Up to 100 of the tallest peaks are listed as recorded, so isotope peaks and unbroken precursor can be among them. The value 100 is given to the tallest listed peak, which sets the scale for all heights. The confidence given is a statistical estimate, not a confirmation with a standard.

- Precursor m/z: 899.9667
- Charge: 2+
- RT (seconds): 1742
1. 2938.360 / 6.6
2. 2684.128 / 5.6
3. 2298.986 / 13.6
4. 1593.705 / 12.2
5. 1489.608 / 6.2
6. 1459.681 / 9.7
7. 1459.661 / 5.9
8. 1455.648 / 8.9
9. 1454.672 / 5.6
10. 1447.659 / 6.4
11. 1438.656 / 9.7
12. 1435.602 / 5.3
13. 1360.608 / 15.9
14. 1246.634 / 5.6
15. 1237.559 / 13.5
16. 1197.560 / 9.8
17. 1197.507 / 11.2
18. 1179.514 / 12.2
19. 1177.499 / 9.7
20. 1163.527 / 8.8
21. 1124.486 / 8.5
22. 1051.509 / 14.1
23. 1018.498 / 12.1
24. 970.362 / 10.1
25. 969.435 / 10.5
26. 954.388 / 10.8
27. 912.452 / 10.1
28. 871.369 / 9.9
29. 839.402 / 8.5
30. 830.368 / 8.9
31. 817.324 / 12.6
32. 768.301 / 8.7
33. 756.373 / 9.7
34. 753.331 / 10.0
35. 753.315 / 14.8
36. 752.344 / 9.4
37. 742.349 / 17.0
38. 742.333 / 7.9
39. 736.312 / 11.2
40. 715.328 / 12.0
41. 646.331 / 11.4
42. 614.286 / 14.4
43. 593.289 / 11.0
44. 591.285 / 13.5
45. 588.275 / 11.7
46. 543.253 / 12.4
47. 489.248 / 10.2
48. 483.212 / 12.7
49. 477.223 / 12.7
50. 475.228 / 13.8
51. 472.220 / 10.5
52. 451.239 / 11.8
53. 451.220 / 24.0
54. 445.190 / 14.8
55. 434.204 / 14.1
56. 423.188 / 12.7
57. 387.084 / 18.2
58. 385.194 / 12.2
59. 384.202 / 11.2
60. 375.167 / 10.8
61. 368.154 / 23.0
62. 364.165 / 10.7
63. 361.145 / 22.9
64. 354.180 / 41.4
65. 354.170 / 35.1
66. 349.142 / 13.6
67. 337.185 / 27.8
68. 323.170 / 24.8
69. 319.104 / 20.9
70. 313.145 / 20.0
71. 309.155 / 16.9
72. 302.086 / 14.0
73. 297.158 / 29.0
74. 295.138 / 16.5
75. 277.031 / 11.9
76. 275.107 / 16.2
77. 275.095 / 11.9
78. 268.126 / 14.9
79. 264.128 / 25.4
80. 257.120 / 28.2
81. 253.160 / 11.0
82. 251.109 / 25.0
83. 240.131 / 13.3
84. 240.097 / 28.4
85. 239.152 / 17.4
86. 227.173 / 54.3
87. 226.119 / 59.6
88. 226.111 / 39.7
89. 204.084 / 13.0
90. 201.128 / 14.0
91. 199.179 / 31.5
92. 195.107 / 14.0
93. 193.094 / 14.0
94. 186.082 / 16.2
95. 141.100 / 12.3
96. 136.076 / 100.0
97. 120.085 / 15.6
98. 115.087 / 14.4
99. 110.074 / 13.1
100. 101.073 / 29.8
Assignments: [(753.331, "y(6)"), (969.435, "y(8) +TD"), (1197.507, "y(10) +DI"), (1360.608, "y(11) +Y"), (1459.661, "y(12) +V"), (227.173, "b(2) +II"), (736.312, "y(6)-NH3"), (1179.514, "y(10)-H2O"), (199.179, "a(2)"), (136.076, "imm(Y)")]
Ranking:
  IILVYDITDEKSFEN | 90%
Modified residues: none; Elemental formula: C82H127N17O28; Calculated mass: 1797.9036 Da; Cleavages seen: 6 of 14; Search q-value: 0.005; Species: Homo sapiens; Precursor neutral mass: 1797.919 Da; Order not fixed by the main ion series: D6-I7, T8-D9, E10-N15

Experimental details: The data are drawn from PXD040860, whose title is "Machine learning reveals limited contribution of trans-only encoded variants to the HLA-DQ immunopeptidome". The analysed material came from Homo sapiens. Recorded for this sample: run type: fraction series; strain: IHW09061; material: HLA-homozygous B lymphoblastoid cells; medium: RPMI with 15% fetal bovine serum and sodium pyruvate; extract: HLA-DQ-bound peptides (SPVL3 antibody affinity eluate); fraction: RP-HPLC fraction 24. Undigested sample; no protease applied. Tandem mass spectra were obtained on TripleTOF 5600.